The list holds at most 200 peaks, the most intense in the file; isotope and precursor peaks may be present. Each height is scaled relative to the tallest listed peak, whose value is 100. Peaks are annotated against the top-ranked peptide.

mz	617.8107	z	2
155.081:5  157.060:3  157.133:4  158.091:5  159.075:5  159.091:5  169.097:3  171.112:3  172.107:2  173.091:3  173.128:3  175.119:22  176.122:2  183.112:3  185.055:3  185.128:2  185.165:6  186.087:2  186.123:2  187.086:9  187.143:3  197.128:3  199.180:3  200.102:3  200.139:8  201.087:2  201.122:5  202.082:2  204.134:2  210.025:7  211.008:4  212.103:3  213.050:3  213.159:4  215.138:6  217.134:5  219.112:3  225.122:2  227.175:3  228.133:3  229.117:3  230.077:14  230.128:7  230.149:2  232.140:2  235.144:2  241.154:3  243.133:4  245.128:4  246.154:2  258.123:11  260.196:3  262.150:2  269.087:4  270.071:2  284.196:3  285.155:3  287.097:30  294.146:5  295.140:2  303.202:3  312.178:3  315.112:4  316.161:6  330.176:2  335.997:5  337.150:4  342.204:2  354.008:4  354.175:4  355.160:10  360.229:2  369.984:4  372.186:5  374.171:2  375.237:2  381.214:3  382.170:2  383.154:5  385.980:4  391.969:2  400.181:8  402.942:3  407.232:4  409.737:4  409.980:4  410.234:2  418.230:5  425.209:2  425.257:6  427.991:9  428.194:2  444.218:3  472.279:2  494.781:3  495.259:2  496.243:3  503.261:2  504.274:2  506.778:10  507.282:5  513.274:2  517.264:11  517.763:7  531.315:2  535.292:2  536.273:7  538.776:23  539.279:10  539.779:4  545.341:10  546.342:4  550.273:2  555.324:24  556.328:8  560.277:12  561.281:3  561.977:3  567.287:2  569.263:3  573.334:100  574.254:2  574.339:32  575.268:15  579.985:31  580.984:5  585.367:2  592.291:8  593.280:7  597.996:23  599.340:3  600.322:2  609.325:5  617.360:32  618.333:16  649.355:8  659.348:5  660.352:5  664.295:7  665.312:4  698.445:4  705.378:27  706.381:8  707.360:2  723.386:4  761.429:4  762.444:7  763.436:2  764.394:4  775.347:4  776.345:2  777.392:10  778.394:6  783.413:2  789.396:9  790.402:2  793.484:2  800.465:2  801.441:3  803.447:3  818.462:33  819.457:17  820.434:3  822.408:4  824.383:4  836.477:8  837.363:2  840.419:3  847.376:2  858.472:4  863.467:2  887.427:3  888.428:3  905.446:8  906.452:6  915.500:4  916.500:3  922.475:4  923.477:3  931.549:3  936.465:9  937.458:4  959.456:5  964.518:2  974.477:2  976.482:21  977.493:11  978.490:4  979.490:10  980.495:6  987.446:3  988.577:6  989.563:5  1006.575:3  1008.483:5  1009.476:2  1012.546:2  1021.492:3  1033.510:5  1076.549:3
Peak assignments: 294.146 -> y2+, 407.232 -> y3+, 536.273 -> y4+, 649.355 -> y5+, 762.444 -> y6+, 922.475 -> y7+, 979.490 -> y8+, 1076.549 -> y9+, 538.776 -> y9++, 567.287 -> y10++, 159.075 -> b2+, 230.149 -> y2-CH4SO+, 698.445 -> y6-CH4SO+, 858.472 -> y7-CH4SO+, 905.446 -> y7-NH3+, 1012.546 -> y9-CH4SO+, 506.778 -> y9-CH4SO++, 295.140 -> b4-H2O+, 228.133 -> a3+, 507.282 -> y9-CH4SO++ isotope, 539.279 -> y9++ isotope, 539.779 -> y9++ 2nd isotope, 906.452 -> y7-NH3+ isotope, 923.477 -> y7+ isotope, 980.495 -> y8+ isotope
Peptide call: TGPGC[Carbamidomethyl]LIELM[Oxidation]K
ID confidence: 0.90
Other possibilities: none
Modifications: carbamidomethylation on C5 and oxidation on M10
Monoisotopic mass: 1233.6097 Da
Error: -2.3 ppm
Explained intensity: 12%
Bond coverage: 9 of 10

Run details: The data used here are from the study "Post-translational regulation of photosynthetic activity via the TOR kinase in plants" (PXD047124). The analysed material came from Nicotiana benthamiana. Proteins were proteolysed with trypsin. MS2 spectra: HCD, acquired on Q Exactive.